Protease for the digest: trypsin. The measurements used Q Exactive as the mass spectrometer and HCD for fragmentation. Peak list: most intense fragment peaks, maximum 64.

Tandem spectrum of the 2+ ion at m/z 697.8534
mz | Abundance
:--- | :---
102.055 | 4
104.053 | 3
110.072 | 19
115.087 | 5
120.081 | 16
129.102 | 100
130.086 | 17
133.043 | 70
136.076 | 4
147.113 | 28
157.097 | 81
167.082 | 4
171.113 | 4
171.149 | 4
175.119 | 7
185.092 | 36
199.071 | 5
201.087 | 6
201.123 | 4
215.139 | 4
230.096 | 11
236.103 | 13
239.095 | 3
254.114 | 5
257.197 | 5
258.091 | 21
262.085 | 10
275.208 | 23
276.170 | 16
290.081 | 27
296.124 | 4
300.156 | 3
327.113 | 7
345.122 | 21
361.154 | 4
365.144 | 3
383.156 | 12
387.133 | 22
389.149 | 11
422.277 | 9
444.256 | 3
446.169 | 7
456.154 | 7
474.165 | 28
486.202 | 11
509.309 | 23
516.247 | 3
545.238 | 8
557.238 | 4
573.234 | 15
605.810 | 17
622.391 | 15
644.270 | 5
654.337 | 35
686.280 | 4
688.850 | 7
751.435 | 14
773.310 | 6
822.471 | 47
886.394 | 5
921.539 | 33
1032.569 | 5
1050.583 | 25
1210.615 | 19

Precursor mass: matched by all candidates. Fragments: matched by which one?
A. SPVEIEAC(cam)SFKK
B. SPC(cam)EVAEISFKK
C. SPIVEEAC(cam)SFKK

Chosen: B (SPC(cam)EVAEISFKK). Counting the matched b and y ions gives 9 for A, 19 for B and 9 for C.

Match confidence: 99%
Peak assignments: 102.055 Imm-E; 120.081 Imm-F; 129.102 y(1)-H2O; 130.086 y(1)-NH3; 133.043 Imm-C(cam); 147.113 y(1); 157.097 a(2); 167.082 b(2)-H2O; 171.113 int. VA; 185.092 b(2); 201.087 int. AE; 201.123 int. IS; 230.096 int. PC(cam)-CO; 257.197 y(2)-H2O; 258.091 int. PC(cam); 262.085 int. C(cam)E-CO; 275.208 y(2); 276.170 int. FK; 290.081 int. C(cam)E; 300.156 int. EVA; 327.113 b(3)-H2O; 345.122 b(3); 387.133 int. PC(cam)E; 389.149 int. C(cam)EV; 422.277 y(3); 446.169 a(4); 456.154 b(4)-H2O; 474.165 b(4); 486.202 int. PC(cam)EV; 509.309 y(4); 545.238 a(5); 557.238 int. PC(cam)EVA; 573.234 b(5); 605.810 y(10)^2+; 622.391 y(5); 644.270 b(6); 654.337 y(11)^2+; 686.280 int. PC(cam)EVAE; 688.850 parent-H2O^2+; 751.435 y(6); 773.310 b(7); 822.471 y(7); 886.394 b(8); 921.539 y(8); 1032.569 y(9)-H2O; 1050.583 y(9); 1210.615 y(10)